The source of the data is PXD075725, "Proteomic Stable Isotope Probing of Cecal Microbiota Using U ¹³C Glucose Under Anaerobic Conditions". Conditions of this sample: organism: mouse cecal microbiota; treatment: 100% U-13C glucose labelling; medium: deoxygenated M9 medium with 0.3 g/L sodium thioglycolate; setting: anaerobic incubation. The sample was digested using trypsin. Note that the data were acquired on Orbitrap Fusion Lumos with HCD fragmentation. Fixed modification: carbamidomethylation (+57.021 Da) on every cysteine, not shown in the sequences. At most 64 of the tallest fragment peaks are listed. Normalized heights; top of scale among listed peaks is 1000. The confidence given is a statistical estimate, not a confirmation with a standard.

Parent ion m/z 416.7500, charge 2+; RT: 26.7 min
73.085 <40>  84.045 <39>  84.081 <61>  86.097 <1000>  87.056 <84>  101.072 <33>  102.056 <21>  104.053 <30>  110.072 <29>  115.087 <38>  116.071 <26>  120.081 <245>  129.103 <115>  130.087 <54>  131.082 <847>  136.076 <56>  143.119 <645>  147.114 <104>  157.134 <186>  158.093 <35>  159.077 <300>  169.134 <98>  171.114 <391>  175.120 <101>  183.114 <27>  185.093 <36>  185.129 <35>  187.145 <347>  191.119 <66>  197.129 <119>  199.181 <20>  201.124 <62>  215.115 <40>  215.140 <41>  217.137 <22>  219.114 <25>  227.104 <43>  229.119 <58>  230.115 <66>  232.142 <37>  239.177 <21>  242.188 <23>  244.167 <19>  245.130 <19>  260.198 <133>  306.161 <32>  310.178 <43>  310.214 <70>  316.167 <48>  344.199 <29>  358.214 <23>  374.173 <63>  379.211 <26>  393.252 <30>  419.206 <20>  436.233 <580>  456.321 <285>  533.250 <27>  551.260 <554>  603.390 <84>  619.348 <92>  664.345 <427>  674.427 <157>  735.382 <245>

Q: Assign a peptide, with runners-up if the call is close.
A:
  SAAFPVIK (confidence 99%)

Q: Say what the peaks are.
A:
- imm L/I, 86.097
- a2, 131.082
- b2, 159.077
- y4, 456.321
- imm F, 120.081
- y6, 674.427
- y2, 260.198
- y1-18, 129.103
- y1, 147.114
- y5, 603.390
- PVI internal, 310.214
- b3, 230.115
- imm K-17, 84.081
- y1-17, 130.087
- AFP internal, 316.167
- FPV internal, 344.199
- y2-18, 242.188

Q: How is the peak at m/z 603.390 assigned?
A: m/z: 603.390 | Ion: y5 | Description: the last 5 residues (FPVIK), charge 1+

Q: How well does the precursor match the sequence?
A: m/z calculated: 416.7500. Resulting error: 0.0 ppm.

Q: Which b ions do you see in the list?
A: b2 and b3.

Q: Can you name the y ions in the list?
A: y1, y2, y4, y5 and y6.